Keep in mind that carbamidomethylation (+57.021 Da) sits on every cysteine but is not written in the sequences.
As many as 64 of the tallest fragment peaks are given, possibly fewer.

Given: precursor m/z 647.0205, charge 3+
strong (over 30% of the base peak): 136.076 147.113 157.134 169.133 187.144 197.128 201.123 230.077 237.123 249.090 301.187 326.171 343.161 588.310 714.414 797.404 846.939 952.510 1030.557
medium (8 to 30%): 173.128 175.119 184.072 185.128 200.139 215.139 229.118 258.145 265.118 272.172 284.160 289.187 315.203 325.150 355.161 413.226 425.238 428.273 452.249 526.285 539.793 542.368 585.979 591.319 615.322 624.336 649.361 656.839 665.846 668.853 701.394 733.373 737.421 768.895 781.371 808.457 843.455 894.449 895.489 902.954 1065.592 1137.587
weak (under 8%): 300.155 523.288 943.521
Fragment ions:
m/z 147.113: y(1) +K
m/z 301.187: y(3) +PG
m/z 542.368: y(5) +IK
m/z 714.414: y(7) +GD
m/z 843.455: y(8) +E
m/z 615.322: y(12)^2
m/z 665.846: y(13)^2 +T
m/z 185.128: b(2) +AL
m/z 284.160: y(3)-17
m/z 413.226: y(8)-18^2
m/z 656.839: y(13)-18^2
m/z 157.134: a(2)
Best candidate: ALPVEVTN(+0.98)GTLEGDIKPGK
Reliability: weak
Lower-ranked matches: ALPVEVTN(+0.98)GTLEGDLKPGK (very weak)
Measured neutral mass: 1938.040 Da

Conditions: Proteins were proteolysed with trypsin. MS instrument: Q Exactive HF.